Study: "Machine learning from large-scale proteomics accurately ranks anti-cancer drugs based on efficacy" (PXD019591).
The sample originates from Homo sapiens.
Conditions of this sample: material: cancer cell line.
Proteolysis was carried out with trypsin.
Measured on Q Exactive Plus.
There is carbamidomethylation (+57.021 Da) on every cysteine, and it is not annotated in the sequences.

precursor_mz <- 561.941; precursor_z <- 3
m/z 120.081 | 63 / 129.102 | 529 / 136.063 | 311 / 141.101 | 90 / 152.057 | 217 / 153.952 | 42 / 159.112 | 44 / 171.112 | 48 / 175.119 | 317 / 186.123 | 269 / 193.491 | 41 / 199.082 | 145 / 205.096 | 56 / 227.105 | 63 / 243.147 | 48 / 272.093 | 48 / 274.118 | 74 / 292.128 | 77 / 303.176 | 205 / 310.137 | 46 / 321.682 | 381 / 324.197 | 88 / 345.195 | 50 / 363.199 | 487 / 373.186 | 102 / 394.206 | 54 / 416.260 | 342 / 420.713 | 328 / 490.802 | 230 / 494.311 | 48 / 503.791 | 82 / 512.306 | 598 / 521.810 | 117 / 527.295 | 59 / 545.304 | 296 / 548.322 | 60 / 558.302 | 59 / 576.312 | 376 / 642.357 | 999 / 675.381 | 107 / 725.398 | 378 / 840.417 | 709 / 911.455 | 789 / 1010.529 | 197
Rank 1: GKGFSVVADT[Phospho]PELQR
Confidence in the match: 99%
Elemental formula: C70H115N20O26P | Theoretical neutral mass: 1682.8029 Da | Share of listed intensity explained: 70% | Bond coverage: 9 of 14 | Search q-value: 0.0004 | Source protein: LIM and SH3 domain protein 1 (LASP1, Q14847) | Taxon: Homo sapiens | Stretches of unproven order: G1-K2, F4-V6, A8-T10
Annotated peaks: 175.12 y1, 303.18 y2, 416.26 y3, 545.30 y4, 642.36 y5, 321.68 y5²⁺, 186.12 b2, 243.15 b3, 576.31 b6, 675.38 b7, 527.30 y4-H2O, 725.40 y6-H3PO4, 363.20 y6-H3PO4²⁺, 840.42 y7-H3PO4, 420.71 y7-H3PO4²⁺, 911.46 y8-H3PO4, 1010.53 y9-H3PO4, 373.19 b4-NH3, 558.30 b6-H2O, 171.11 int VA, 205.10 int GF, 274.12 int GFS-H2O, 292.13 int GFS, 120.08 immonium F